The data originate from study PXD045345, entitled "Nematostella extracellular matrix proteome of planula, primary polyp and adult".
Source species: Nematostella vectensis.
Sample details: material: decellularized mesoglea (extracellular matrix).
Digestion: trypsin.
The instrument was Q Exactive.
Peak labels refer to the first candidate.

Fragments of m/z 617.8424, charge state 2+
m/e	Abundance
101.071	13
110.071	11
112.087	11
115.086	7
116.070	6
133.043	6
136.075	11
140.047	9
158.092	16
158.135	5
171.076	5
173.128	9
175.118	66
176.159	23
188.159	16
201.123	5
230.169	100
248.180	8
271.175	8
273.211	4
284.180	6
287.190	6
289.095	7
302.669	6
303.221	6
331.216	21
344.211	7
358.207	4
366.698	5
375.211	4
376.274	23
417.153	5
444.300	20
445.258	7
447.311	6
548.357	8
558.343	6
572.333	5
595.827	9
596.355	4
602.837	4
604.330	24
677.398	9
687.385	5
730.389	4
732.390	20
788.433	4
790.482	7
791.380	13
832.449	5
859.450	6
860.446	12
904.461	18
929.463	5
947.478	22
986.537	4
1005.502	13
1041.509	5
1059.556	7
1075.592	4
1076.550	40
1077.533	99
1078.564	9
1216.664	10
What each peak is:
* 230.169 = whole tag
* 175.118 = y1
* 604.330 = b3
* 947.478 = b6
* 331.216 = b1
* 732.390 = b4
* 444.300 = b2
* 904.461 = y7
* 158.092 = y1-NH3
* 101.071 = imm Q
* 791.380 = y6
* 860.446 = b5
* 112.087 = imm R-NH3
* 271.175 = y2-NH3
* 133.043 = imm C(cam)
* 303.221 = a1
* 832.449 = a5
* 929.463 = b6-H2O
* 417.153 = int. C(cam)QQ
* 358.207 = y3-NH3
Potential peptides:
1) (tmt)-TIC(cam)QQSLR | near certain, 99%
Chemical formula: C48[13C]4H92N15[15N]O16S
Monoisotopic mass: 1233.6702 Da
Mass error: +0.0 ppm
Source protein: Ubiquitin carboxyl-terminal hydrolase MINDY (NEMVEDRAFT_v1g222336, A7T4T7)
Residues: 112-119
Species: Nematostella vectensis
Measured neutral mass: 1233.670 Da